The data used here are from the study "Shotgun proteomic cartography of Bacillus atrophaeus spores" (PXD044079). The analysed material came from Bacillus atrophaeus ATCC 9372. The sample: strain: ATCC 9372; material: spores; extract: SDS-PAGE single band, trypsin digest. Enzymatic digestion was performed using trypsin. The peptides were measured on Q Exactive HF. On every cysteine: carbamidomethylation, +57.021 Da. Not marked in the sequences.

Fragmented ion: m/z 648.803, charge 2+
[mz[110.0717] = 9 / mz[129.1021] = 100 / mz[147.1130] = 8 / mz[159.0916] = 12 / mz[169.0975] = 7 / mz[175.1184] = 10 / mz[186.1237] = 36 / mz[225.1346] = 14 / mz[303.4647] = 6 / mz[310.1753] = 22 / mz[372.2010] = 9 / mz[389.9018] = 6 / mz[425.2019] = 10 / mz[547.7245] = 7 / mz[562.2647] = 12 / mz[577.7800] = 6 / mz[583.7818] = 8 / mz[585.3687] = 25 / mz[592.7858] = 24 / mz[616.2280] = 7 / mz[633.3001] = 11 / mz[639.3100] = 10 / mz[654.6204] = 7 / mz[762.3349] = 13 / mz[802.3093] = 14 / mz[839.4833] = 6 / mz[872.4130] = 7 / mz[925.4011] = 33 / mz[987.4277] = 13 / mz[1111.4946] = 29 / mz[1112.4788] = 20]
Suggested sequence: GKWYEAHDYK - confident
Molecular formula: C61H81N15O17
Theoretical neutral mass: 1295.5935 Da
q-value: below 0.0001
Precursor neutral mass: 1295.591 Da
Stretches of unproven order: G1-K2
Fragment annotation:
[mz[110.0717] = 9 imm. H / mz[129.1021] = 100 y_1-H2O / mz[147.1130] = 8 y_1 / mz[159.0916] = 12 imm. W / mz[169.0975] = 7 b_2-NH3 / mz[175.1184] = 10 unassigned / mz[186.1237] = 36 b_2 / mz[225.1346] = 14 unassigned / mz[303.4647] = 6 unassigned / mz[310.1753] = 22 y_2 / mz[372.2010] = 9 b_3 / mz[389.9018] = 6 unassigned / mz[425.2019] = 10 y_3 / mz[547.7245] = 7 y_8-NH3++ / mz[562.2647] = 12 y_4 / mz[577.7800] = 6 unassigned / mz[583.7818] = 8 unassigned / mz[585.3687] = 25 unassigned / mz[592.7858] = 24 unassigned / mz[616.2280] = 7 unassigned / mz[633.3001] = 11 y_5 / mz[639.3100] = 10 unassigned / mz[654.6204] = 7 unassigned / mz[762.3349] = 13 y_6 / mz[802.3093] = 14 unassigned / mz[839.4833] = 6 unassigned / mz[872.4130] = 7 b_7 / mz[925.4011] = 33 y_7 / mz[987.4277] = 13 b_8 / mz[1111.4946] = 29 y_8 / mz[1112.4788] = 20 unassigned]